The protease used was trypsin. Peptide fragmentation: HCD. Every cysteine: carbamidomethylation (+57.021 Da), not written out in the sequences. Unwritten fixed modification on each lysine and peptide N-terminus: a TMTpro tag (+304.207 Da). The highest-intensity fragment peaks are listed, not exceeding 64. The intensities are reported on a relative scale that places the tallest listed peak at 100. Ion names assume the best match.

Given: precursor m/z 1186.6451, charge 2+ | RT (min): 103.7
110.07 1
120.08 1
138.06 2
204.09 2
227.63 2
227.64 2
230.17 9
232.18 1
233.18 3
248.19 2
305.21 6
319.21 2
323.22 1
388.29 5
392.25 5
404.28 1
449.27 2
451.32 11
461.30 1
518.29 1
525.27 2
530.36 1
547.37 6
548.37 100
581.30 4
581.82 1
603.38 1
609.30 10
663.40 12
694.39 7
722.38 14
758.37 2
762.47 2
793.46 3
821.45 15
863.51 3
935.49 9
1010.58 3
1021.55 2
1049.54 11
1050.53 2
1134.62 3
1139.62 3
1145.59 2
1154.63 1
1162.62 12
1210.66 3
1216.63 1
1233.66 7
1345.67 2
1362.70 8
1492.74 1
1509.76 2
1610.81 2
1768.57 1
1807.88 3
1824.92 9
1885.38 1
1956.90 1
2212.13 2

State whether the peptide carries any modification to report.
None.

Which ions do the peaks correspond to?
451.32 y1 +K
548.37 y2 +P
663.40 y3 +D
762.47 y4 +V
863.51 y5 +T
1010.58 y6 +F
1139.62 y7 +E
1210.66 y8 +A
392.25 b1 +S
449.27 b2 +G
609.30 b3 +C
722.38 b4 +I
821.45 b5 +V
935.49 b6 +N
1049.54 b7 +N
1162.62 b8 +L
1233.66 b9 +A
1362.70 b10 +E
1610.81 b12 +FT
1824.92 b14 +VD
530.36 y2-H2O
1145.59 b8-NH3
1216.63 b9-NH3
1345.67 b10-NH3
1492.74 b11-NH3
1807.88 b14-NH3
581.30 a3
694.39 a4
793.46 a5
1134.62 a8
120.08 imm F
305.21 intact tag

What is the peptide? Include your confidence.
SGCIVNNLAEFTVDPK [99%]

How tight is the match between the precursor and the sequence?
We calculate m/z 1186.6424, so the error is +2.3 ppm.